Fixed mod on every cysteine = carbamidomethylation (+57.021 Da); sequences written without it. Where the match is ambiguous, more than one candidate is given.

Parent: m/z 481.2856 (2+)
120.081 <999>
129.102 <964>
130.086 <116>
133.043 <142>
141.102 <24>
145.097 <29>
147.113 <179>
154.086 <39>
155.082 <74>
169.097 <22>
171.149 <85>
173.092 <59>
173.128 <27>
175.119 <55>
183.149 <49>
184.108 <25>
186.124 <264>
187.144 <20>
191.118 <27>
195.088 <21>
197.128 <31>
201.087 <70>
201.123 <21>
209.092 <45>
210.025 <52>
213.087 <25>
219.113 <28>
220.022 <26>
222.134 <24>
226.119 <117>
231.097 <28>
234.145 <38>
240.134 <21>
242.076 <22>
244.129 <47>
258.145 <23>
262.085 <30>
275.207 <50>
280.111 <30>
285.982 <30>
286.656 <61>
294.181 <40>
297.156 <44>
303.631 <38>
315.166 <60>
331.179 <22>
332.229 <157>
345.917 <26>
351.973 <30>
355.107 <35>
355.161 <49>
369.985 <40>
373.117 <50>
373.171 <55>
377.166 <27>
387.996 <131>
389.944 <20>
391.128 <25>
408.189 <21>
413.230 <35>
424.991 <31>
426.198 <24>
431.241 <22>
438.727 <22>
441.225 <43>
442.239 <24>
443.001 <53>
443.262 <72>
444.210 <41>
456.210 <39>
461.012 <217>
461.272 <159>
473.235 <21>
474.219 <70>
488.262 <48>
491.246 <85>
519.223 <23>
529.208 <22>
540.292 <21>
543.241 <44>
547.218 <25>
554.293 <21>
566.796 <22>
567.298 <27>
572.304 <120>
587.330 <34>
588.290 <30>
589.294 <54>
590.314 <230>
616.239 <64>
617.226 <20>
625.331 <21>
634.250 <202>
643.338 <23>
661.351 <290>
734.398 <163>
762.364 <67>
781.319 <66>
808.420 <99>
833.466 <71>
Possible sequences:
#1 KVFVGHFK - confident
Elemental formula: C48H72N12O9
Theoretical neutral mass: 960.5545 Da
Precursor error: +2.2 ppm
Intensity explained: 35%
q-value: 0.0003
Measured neutral mass: 960.557 Da
Ion assignments: 120.081 [Imm-F], 129.102 [y1-H2O+], 147.113 [y1+], 734.398 [y6+], 130.086 [y1-NH3+], 833.466 [y7+], 488.262 [y4+], 441.225 [internal FVGH], 294.181 [y2+], 413.230 [y3-H2O+], 587.330 [y5+], 431.241 [y3+]

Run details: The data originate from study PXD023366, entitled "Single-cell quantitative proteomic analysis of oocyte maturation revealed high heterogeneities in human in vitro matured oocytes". The sample originates from Homo sapiens. Experimental condition: material: oocyte (single cell); time: germinal vesicle stage; treatment: none (immature). The digestion used trypsin. Instrument: Q Exactive HF; fragmentation: HCD.